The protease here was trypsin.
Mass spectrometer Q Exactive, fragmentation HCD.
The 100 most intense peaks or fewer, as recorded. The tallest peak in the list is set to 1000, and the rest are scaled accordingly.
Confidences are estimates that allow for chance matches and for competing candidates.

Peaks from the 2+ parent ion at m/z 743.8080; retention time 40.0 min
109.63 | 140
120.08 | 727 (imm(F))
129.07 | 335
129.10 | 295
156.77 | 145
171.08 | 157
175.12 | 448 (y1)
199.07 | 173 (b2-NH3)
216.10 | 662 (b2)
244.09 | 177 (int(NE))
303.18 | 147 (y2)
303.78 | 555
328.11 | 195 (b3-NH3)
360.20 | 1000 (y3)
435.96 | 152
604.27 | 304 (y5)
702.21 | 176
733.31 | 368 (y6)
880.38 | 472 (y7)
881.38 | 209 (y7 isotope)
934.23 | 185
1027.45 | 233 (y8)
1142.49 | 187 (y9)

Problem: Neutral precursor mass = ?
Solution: Result 1485.601 Da; calc: (m/z − 1.00728) × 2.

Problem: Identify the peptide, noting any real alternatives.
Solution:
1. TNEDFFEEDGQR	0.99

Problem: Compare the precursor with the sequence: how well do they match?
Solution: The mass error is +0.4 ppm, as the calculated m/z is 743.8077.

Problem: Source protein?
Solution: long-chain-fatty-acid--CoA ligase (Acsl, A0A0B4KFE4), residues 555 to 566 (not unique: other genes encoding it, 1).

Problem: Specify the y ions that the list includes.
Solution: y1, y2, y3, y5, y6, y7, y8 and y9.

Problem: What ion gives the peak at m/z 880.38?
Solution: mz=880.38; ion=y7; description=the last 7 residues (FEEDGQR), charge 1+